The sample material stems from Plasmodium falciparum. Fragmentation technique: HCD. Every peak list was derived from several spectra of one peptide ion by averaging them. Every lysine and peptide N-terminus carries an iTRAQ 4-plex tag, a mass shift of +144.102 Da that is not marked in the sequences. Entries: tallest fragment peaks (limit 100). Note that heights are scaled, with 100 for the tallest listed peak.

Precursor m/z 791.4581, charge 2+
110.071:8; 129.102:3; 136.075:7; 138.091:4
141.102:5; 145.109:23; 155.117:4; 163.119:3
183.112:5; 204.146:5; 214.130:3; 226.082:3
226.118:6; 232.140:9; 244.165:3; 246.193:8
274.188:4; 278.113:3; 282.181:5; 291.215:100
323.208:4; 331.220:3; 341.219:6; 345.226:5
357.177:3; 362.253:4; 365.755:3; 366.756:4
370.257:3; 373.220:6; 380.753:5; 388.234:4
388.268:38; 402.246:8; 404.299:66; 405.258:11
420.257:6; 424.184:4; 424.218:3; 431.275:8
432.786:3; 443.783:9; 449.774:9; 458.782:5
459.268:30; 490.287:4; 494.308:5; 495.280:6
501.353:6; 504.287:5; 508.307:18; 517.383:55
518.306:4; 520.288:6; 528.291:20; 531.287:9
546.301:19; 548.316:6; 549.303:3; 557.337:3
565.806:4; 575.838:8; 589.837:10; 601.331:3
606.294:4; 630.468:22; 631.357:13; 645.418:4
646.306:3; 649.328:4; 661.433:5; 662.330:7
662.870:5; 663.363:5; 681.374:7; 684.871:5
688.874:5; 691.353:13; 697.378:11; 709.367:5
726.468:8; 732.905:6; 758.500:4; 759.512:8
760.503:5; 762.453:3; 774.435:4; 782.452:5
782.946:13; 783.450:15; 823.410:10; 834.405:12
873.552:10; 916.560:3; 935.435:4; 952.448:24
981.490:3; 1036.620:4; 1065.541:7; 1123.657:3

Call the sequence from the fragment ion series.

Precursor m/z 791.4581, charge 2+, neutral mass 1580.902 Da.

With water plus a proton (19.018) as the starting point, the y ladder from the C-terminus reads:
y1 291.215: +272.197 = K(+144.10)
y2 404.299: +113.084 = L/I
y3 517.383: +113.084 = L/I
y4 630.468: +113.085 = L/I
y5 759.512: +129.044 = E
y6 873.552: +114.040 = N
y7 1036.620: +163.068 = Y
y8 1123.657: +87.037 = S
Remainder from the last y ion to MH+: 458.25 = tentatively Q + W, after taking off the terminal +144.10, order unknown

b-ion ladder, read starting at the N-terminus, from a single proton (1.007):
b1 232.140: +231.133 = S with the terminal +144.10
b2 345.226: +113.086 = L/I
b3 459.268: +114.042 = N
b4 546.301: +87.033 = S
b5 709.367: +163.066 = Y
b6 823.410: +114.043 = N
b7 952.448: +129.038 = E
b8 1065.541: +113.093 = L/I
Gap from the last b ion to MH+ - H2O: 498.36 = unidentified residues

Matched peptide: SINSYNEILIK. Calculated mass: 1580.902 Da. The steps do not tell L from I, so the letters chosen there are not shown by the ladders.

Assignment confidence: 99%
Interpreted peaks: y1 291.215; y2 404.299; y3 517.383; b3 459.268; b7 952.448; cleaved tag 145.109; y4 630.468; b4-H2O 528.291; b4 546.301; p-NH3++ M+1 783.450; p-NH3++ 782.946; b5-H2O 691.353; b6 823.410; y6 873.552; b1 232.140; y5 759.512; a3 431.275; imm Y 136.075; b8 1065.541; a5 681.374; a1 204.146; p-H2O++ 782.452; b5 709.367; b2 345.226; y5 M+1 760.503; a4 518.306; y7 1036.620; y1-NH3 274.188; int(NEI) 357.177; y8 1123.657; int(YN) 278.113